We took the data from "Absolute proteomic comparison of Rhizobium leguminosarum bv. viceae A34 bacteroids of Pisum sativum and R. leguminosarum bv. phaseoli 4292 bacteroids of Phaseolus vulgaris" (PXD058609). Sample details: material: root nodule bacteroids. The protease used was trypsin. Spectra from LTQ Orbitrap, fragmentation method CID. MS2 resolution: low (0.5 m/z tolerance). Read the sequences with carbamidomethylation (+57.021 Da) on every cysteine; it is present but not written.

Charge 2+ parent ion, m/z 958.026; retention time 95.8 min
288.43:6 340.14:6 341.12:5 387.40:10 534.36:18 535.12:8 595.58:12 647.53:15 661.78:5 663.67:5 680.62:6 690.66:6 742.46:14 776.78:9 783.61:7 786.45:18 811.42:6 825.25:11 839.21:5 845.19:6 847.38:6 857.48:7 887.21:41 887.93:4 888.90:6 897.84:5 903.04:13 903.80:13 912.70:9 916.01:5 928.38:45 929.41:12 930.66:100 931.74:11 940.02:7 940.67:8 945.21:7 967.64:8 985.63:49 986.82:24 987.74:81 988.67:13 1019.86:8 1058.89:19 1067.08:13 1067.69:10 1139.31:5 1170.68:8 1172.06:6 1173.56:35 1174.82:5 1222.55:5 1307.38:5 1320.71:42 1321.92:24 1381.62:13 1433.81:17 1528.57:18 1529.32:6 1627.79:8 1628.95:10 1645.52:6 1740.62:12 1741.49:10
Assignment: AAPELIFDAGPGELFVIR
Assignment confidence: firm, 99%
Runners-up: none
Mods: none
Elemental formula: C90H139N21O25
Theoretical neutral mass: 1914.0251 Da
Matched intensity: 69%
Stretches of unproven order: P3-L5, P11-G12, I17-R18
Identified fragments: y2 at 288.43 | y3 at 387.40 | y4 at 534.36 | y5 at 647.53 | y6 at 776.78 | y8 at 930.66 | y9 at 987.74 | y10 at 1058.89 | y11 at 1173.56 | y12 at 1320.71 | y13 at 1433.81 | y16^2 at 887.21 | b6 at 595.58 | b7 at 742.46 | b8 at 857.48 | b9 at 928.38 | b10 at 985.63 | b14 at 1381.62 | b15 at 1528.57 | b16 at 1627.79 | y8-H2O at 912.70 | b10-H2O at 967.64 | b9 M+1 at 929.41 | y8 M+1 at 931.74 | b10 M+1 at 986.82 | y9 M+1 at 988.67 | b16 M+1 at 1628.95